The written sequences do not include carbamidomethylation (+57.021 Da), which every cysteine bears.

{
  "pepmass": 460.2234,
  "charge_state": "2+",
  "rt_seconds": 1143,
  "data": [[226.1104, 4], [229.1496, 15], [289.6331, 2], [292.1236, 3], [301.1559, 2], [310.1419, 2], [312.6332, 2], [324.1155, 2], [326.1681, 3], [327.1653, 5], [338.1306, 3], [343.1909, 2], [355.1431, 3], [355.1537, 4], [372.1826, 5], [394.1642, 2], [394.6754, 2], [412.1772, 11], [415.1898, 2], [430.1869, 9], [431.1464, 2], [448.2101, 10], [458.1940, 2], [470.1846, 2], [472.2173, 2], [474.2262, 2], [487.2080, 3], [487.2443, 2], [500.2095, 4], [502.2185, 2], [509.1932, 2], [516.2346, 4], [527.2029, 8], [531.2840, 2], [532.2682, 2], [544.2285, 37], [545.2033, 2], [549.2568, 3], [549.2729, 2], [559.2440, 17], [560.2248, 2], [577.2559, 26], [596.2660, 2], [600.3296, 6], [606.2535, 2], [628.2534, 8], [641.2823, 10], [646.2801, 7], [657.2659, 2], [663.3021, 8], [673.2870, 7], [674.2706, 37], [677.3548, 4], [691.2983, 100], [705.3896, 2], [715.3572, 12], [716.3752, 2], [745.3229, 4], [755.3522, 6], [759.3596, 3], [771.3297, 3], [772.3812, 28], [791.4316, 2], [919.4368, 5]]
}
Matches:
#1 FGDKENPL (secure)
Molecular formula: C41H62N10O14; Error: -13.5 ppm; Neutral mass: 918.432 Da; Termini: one end was not made by the enzyme; Stretches of unproven order: none
Fragment matches: 229.15 y2, 292.12 a3, 326.17 y3-NH3, 343.19 y3, 372.18 int(KEN), 394.68 b7++, 430.19 int(GDKE), 448.21 b4, 487.21 int(DKEN), 559.24 b5-H2O, 560.22 b5-NH3, 577.26 b5, 600.33 y5, 663.30 a6, 673.29 b6-H2O, 674.27 b6-NH3, 691.30 b6, 715.36 y6, 755.35 y7-NH3, 771.33 b7-NH3, 772.38 y7

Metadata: Enzyme: trypsin.